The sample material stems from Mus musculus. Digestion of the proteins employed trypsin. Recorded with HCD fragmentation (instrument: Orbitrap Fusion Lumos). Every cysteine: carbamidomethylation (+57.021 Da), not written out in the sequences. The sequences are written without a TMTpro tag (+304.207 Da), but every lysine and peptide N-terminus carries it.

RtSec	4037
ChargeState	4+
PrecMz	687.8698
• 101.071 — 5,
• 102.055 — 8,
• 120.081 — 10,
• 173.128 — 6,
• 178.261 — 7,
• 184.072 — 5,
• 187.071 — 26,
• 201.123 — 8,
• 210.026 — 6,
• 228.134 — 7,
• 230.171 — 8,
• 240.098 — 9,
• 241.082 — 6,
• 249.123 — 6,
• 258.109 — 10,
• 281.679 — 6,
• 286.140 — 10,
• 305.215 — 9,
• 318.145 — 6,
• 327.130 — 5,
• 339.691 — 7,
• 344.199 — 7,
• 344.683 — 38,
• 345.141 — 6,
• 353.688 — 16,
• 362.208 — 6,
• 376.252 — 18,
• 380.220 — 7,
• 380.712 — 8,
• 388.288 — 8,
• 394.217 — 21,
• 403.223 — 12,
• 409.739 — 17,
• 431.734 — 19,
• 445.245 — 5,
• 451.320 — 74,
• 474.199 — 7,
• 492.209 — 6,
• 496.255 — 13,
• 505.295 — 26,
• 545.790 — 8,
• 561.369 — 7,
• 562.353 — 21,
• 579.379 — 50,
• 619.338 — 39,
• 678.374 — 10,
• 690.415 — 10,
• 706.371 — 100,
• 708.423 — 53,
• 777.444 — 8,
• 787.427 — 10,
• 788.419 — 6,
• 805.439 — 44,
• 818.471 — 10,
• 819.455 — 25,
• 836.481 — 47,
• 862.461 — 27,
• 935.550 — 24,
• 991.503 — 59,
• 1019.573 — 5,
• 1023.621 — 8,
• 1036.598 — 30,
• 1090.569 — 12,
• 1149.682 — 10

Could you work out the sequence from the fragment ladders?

Precursor m/z 687.8698, charge 4+, neutral mass 2747.450 Da.

y series, read from the C-terminus, beginning at water plus a proton (19.018):
y1 451.320: +432.302 = K(+304.21)
y2 579.379: +128.059 = Q
y3 708.423: +129.044 = E
y4 836.481: +128.058 = Q
y5 935.550: +99.069 = V
y6 1036.598: +101.048 = T
y7 1149.682: +113.084 = L/I
The gap from the last y ion to the whole peptide (MH+) is 1598.78, which corresponds to unidentified residues

Start at 1.007 (a proton) and follow the b series from the N-terminus:
b1 376.252: +375.245 = A with the terminal +304.21
b2 505.295: +129.043 = E
b3 619.338: +114.043 = N
b4 706.371: +87.033 = S
b5 805.439: +99.068 = V
b6 862.461: +57.022 = G
b7 991.503: +129.042 = E
b8 1090.569: +99.066 = V

Between the cleavages of b 1090.569 and y 1149.682, by the precursor mass: 509.21 = unidentified residues

Putting the steps together: AENSVGEV[509.21]LTVQEQK. This is not a full sequence. I and L are not distinguished.

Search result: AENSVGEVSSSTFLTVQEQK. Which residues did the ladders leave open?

Gap 509.21 -> SSSTF (509.212)
The peptide's calculated mass is 2747.447 Da.

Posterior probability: 99%
Fragment annotation:
imm Q 101.07
imm E 102.06
imm F 120.08
internal-TV-CO 173.13
internal-GE 187.07
internal-TV 201.12
internal-VQ 228.13
internal-QE-H2O 240.10
internal-TF 249.12
internal-QE 258.11
y2-NH3++ 281.68
internal-VGE 286.14
whole tag 305.22
internal-TFL-H2O 344.20
internal-TFL 362.21
b1 376.25
y4-H2O++ 409.74
y1 451.32
b2 505.30
y2-H2O 561.37
y2-NH3 562.35
y2 579.38
b3 619.34
a4 678.37
y3-H2O 690.42
b4 706.37
y3 708.42
a5 777.44
b5-H2O 787.43
b5-NH3 788.42
b5 805.44
y4-H2O 818.47
y4-NH3 819.46
y4 836.48
b6 862.46
y5 935.55
b7 991.50
y6-NH3 1019.57
y6 1036.60
b8 1090.57
y7 1149.68